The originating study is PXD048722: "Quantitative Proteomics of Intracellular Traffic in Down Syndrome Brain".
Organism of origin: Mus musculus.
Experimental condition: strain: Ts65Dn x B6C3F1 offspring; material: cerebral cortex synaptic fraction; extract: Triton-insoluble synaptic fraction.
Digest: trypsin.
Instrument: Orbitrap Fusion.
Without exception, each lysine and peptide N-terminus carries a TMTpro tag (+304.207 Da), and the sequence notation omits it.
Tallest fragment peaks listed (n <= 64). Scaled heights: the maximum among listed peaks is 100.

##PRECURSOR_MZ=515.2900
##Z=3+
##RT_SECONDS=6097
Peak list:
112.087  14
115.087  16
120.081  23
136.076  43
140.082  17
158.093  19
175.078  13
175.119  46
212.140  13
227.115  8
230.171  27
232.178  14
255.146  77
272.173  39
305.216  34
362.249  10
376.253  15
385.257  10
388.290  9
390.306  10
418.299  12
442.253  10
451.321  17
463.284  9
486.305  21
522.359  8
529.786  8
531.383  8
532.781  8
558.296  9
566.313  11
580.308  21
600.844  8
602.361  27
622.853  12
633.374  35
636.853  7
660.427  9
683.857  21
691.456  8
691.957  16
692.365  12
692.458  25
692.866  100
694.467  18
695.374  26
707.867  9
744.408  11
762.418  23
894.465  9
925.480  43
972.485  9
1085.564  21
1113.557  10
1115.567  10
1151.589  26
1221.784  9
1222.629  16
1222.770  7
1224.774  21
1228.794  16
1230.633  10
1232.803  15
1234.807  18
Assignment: ASRYEFTLPR
Conf.: 0.99
Alternative assignments: none
Mods: only the fixed ones
Formula: C64[13C]7H111N17[15N]2O19
Calculated mass: 1542.8479 Da
Precursor error: +0.2 ppm
Cleavages seen: 9 of 9
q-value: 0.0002
Protein: Protein shisa-7 (Shisa7, Q8C3Q5)
Precursor neutral mass: 1542.848 Da
Stretches of unproven order: none
Peak annotations: {"175.119": "y1", "272.173": "y2", "385.257": "y3", "486.305": "y4", "633.374": "y5", "762.418": "y6", "925.480": "y7", "376.253": "b1", "463.284": "b2", "529.786": "b6 2+", "580.308": "b7 2+", "636.853": "b8 2+", "158.093": "y1-NH3", "255.146": "y2-NH3", "744.408": "y6-H2O", "532.781": "y8-NH3 2+", "1151.589": "y9-NH3", "602.361": "b3-NH3", "894.465": "b5-NH3", "112.087": "Imm-R-NH3", "120.081": "Imm-F", "136.076": "Imm-Y", "305.216": "whole tag"}